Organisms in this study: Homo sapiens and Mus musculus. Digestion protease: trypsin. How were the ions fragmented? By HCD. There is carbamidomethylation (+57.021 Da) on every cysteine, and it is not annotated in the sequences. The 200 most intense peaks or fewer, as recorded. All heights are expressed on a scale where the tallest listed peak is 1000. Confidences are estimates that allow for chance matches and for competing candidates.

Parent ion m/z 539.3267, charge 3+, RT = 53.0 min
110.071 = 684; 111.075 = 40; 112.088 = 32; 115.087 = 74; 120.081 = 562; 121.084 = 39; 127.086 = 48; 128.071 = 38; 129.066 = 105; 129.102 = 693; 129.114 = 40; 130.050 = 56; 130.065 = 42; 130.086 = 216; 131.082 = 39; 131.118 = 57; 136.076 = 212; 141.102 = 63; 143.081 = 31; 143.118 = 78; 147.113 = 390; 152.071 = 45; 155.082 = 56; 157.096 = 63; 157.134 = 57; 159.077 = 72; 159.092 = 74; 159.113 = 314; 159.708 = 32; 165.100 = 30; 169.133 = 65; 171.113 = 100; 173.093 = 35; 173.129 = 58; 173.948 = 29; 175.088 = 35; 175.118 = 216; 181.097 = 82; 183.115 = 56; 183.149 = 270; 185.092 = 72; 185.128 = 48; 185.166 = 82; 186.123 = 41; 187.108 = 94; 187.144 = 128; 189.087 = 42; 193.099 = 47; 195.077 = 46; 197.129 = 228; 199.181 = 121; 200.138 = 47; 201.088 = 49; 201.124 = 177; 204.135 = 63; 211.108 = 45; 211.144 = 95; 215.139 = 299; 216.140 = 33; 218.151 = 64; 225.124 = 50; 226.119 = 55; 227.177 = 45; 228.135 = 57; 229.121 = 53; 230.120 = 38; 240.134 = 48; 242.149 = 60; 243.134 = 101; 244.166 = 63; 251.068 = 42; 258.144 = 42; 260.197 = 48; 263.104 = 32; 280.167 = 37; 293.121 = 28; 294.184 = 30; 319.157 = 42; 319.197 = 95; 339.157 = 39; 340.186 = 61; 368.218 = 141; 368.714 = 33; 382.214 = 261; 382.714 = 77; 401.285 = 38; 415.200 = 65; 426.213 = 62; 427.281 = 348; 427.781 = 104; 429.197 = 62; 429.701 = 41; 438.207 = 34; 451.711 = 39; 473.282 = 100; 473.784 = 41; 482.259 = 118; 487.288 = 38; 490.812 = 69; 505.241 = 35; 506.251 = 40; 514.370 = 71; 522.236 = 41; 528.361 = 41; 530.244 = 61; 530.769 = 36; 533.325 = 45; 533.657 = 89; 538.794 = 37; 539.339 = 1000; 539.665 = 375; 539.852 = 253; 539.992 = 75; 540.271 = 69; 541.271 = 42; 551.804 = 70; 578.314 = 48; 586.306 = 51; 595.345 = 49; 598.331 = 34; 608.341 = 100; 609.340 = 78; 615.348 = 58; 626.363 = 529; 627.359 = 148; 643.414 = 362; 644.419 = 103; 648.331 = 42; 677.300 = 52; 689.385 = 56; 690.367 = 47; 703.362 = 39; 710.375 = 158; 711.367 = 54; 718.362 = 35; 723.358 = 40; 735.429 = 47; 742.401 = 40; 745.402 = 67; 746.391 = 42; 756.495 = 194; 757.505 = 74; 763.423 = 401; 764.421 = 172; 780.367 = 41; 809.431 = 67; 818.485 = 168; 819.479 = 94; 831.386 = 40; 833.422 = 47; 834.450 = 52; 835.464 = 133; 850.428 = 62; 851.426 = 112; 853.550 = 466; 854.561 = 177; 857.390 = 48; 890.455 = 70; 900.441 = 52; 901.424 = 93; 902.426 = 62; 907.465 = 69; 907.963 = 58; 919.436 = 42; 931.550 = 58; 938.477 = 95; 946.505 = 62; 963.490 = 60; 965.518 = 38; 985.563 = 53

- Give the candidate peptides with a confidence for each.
  RLLAGDHPIELLLR (prob. 99%)

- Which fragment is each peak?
  110.07  imm. H
111.08  imm. H+i
112.09  imm. R-NH3
127.09  b2-NH3²⁺
129.11  a1
175.12  y1
242.15  internal-LAG
340.19  internal-PIE
382.21  b7²⁺
382.71  b7²⁺+i
401.29  y3
427.28  y7²⁺
427.78  y7²⁺+i
487.29  b9²⁺
514.37  y4
533.33  precursor-H2O³⁺
533.66  precursor-NH3³⁺
551.80  b10²⁺
608.34  b11²⁺
626.36  b6
643.41  y5
644.42  y5+i
735.43  a7
745.40  b7-H2O
746.39  b7-NH3
756.50  y6
757.51  y6+i
763.42  b7
764.42  b7+i
853.55  y7

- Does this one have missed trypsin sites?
  Missed sites: 1, after R1.